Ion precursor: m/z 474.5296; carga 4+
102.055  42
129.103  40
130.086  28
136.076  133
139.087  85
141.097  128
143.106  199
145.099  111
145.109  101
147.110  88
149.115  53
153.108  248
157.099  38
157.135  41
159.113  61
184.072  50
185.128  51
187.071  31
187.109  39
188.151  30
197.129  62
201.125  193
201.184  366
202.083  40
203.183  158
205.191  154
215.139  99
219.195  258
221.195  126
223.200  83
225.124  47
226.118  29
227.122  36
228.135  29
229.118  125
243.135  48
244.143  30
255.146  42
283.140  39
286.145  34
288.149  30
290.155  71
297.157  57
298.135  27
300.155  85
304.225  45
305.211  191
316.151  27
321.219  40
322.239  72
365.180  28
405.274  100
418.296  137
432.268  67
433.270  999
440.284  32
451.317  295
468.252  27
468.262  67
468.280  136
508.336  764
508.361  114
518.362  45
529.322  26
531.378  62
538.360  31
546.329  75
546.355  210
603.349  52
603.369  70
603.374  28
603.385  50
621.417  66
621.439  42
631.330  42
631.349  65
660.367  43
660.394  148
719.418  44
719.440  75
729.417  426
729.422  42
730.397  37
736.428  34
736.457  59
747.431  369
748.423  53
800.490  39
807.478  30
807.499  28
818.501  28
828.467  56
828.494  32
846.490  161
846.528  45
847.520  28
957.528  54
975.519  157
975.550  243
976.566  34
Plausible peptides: {"[iTRAQ8plex]-QLGGSVELADIGK[iTRAQ8plex]": "99%"}
Molecular formula: C69[13C]14H143N21[15N]2O26
Mass error: -4.9 ppm
Intensity explained: 42%
Cleavages seen: 12 of 12
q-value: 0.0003
Neutral mass: 1894.089 Da
Stretches of unproven order: none
Interpreted peaks:
- 102.055: imm E
- 184.072: GGS-H2O internal
- 202.083: GGS internal
- 228.135: LGG internal
- 300.155: LAD internal
- 305.211: cleaved tag
- 316.151: SVE internal
- 405.274: a1
- 433.270: b1
- 451.317: y1
- 508.336: y2
- 518.362: a2
- 529.322: b2-NH3
- 546.355: b2
- 603.374: b3
- 621.417: y3
- 660.394: b4
- 719.418: y4-NH3
- 729.422: b5-H2O
- 730.397: b5-NH3
- 736.457: y4
- 747.431: b5
- 807.478: y5
- 818.501: a6
- 828.494: b6-H2O
- 846.490: b6
- 957.528: b7-H2O
- 975.550: b7

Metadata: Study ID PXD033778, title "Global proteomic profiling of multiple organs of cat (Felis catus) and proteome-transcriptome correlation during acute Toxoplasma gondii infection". Sample origin: Felis catus. Enzymatic digestion was performed using trypsin. Instrument of acquisition: TripleTOF 5600.